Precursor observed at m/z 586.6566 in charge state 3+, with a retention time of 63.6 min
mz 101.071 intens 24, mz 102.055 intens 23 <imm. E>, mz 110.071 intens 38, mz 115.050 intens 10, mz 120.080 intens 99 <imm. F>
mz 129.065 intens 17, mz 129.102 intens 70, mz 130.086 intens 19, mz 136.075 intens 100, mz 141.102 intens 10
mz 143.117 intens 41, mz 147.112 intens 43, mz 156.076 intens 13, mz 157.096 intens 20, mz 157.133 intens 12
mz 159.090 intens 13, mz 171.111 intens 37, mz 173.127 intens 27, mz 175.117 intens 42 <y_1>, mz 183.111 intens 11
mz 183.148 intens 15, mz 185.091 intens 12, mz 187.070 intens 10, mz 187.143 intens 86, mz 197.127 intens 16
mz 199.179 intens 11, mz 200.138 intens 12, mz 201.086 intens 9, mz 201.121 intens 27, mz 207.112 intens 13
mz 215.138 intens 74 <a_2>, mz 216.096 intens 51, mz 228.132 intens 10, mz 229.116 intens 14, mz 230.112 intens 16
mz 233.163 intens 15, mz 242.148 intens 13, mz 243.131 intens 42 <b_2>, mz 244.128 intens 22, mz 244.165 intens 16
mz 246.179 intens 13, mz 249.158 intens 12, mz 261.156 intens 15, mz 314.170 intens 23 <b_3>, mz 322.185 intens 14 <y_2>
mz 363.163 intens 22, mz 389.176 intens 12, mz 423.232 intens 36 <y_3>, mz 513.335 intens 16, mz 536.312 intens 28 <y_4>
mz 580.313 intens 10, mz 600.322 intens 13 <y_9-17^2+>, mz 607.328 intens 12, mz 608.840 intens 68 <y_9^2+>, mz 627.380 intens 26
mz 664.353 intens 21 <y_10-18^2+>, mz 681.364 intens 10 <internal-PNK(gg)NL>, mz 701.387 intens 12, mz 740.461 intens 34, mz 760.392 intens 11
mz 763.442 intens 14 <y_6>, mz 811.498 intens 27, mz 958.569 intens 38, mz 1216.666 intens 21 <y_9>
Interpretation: IEAVEPNK(gg)NLITFR 99%
Share of listed intensity explained: 32% | Cleavages seen: 8 of 13

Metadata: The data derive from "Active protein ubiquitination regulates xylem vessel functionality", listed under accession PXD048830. Species sampled: Arabidopsis thaliana. Sample details: material: seedling; treatment: dexamethasone (DEX); dose: 10 uM; time: 6 h; medium: Murashige and Skoog medium; extract: ubiquitin remnant (K-ε-GG) peptide immunoprecipitation. Proteolysis was carried out with trypsin. The fragmentation method was HCD, and the measurements were made on Q Exactive Plus.